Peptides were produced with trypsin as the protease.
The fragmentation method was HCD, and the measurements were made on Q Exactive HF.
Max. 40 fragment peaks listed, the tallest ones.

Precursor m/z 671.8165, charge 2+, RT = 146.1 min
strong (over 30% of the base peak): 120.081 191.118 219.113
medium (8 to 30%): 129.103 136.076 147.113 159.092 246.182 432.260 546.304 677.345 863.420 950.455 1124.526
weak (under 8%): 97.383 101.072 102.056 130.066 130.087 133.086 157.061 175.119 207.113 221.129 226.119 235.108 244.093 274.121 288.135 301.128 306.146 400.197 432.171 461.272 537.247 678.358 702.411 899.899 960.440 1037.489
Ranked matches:
  AFSSSWMNWVK, 99%
Calculated mass: 1341.6176 Da; Mass error: +0.6 ppm; Matched intensity: 85%; Bonds covered: 9 of 10; Neutral mass: 1341.618 Da; Residues whose order the peaks leave open: A1-F2
Peak labels: 147.113 = y1+, 246.182 = y2+, 432.260 = y3+, 546.304 = y4+, 677.345 = y5+, 863.420 = y6+, 950.455 = y7+, 1037.489 = y8+, 1124.526 = y9+, 219.113 = b2+, 306.146 = b3+, 129.103 = y1-H2O+, 130.087 = y1-NH3+, 288.135 = b3-H2O+, 191.118 = a2+, 207.113 = int FS-CO, 235.108 = int FS, 274.121 = int SW, 301.128 = int NW, 400.197 = int NWV, 432.171 = int WMN, 120.081 = Imm-F, 159.092 = Imm-W